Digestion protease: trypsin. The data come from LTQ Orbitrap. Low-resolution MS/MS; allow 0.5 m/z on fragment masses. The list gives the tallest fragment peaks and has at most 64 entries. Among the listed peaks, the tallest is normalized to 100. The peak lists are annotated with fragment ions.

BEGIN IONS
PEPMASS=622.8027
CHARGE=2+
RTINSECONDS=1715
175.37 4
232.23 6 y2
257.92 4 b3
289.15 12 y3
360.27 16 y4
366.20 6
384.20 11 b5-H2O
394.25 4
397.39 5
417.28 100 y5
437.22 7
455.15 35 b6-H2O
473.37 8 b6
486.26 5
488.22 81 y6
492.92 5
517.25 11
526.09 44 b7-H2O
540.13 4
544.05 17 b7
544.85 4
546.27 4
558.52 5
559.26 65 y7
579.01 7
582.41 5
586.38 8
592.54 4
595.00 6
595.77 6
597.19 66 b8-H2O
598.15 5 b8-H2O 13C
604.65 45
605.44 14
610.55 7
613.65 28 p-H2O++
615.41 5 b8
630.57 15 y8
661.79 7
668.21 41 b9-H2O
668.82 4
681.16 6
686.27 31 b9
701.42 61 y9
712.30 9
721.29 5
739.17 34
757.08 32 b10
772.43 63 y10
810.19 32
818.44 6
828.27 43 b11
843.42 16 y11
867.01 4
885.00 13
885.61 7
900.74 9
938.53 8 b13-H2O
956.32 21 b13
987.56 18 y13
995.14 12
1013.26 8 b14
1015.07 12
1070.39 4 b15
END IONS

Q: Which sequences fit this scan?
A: EGASGAAAAAAGAGGR (99%)